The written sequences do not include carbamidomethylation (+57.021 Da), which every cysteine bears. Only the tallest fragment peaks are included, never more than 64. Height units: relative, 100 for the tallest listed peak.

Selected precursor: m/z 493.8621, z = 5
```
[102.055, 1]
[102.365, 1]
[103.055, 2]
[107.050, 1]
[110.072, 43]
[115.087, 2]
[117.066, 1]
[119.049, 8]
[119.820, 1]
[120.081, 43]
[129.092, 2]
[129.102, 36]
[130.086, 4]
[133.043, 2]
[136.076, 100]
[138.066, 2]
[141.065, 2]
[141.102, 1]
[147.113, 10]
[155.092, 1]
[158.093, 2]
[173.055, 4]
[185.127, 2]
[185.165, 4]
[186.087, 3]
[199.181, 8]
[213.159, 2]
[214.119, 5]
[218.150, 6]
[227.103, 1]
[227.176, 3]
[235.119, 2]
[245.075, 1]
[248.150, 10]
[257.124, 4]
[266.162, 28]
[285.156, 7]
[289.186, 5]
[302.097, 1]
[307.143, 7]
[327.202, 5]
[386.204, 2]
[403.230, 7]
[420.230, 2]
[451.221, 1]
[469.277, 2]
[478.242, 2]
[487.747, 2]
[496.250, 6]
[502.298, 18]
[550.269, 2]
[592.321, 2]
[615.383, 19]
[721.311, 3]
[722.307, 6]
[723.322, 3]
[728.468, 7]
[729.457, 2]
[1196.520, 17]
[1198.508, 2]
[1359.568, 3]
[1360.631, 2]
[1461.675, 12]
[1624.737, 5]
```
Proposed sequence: HKPEFTPHVDTGDYIIIVNAAK
Conf.: 99%
Calculated mass: 2464.2751 Da
Precursor mass error: -0.4 ppm
Backbone bonds with an ion: 11 of 21
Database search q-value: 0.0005
Protein match: Large ribosomal subunit protein uL13 (rplM, Q0KED9)
Location: 40-61
Taxon: Cupriavidus necator
Precursor neutral mass: 2464.274 Da
Assignments: 102.055 [immonium E] | 110.072 [immonium H] | 120.081 [immonium F] | 129.102 [y1-H2O] | 130.086 [y1-NH3] | 136.076 [immonium Y] | 147.113 [y1] | 158.093 [int(NA-CO)] | 173.055 [int(GD)] | 185.165 [int(IV-CO)] | 186.087 [int(NA)] | 199.181 [int(II-CO)] | 213.159 [int(IV)] | 214.119 [int(VN)] | 218.150 [y2] | 227.103 [int(PE)] | 227.176 [int(II)] | 235.119 [int(PH)] | 248.150 [b2-H2O] | 257.124 [int(NAA)] | 266.162 [b2] | 285.156 [int(VNA)] | 289.186 [y3] | 327.202 [int(IVN)] | 386.204 [y4-NH3] | 403.230 [y4] | 487.747 [b8 2+] | 502.298 [y5] | 615.383 [y6] | 728.468 [y7] | 1461.675 [b13] | 1624.737 [b14]

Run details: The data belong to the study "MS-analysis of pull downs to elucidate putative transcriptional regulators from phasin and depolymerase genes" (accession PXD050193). Source species: Cupriavidus necator H16. The digestion used trypsin. Acquired on Q Exactive HF. Note that fragments of known charge are reported as if singly charged.